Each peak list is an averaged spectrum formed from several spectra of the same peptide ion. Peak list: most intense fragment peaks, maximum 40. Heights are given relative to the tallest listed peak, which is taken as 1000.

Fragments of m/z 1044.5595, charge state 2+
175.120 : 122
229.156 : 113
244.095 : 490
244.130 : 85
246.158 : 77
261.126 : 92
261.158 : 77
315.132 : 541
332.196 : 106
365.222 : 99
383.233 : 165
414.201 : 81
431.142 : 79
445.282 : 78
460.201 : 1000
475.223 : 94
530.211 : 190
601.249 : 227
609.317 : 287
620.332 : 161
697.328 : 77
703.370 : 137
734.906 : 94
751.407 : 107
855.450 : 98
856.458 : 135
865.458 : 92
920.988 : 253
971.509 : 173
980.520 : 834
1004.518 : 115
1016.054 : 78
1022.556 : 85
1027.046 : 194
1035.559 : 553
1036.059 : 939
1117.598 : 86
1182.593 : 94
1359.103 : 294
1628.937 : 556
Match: MRGDIREILAALESVGETK [0.90]
Elemental formula: C88H154N26O30S | Calculated mass: 2087.1045 Da | Bond coverage: 6 of 18 | Residues the ladder does not order: M1-D4, I5-I8, A10-E13, S14-G16, T18-K19
Annotation: 620.332: y6+, 1004.518: y10+, 1117.598: y11+ +L, 1628.937: y15+, 460.201: b4+, 971.509: b8+, 734.906: b13++, 856.458: b16++ +SVG, 920.988: b17++ +E, 1035.559: parent-H2O++, 1036.059: parent-NH3++, 244.130: internal SVG

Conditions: Sample organism: Escherichia coli. Precursor fragmentation: HCD.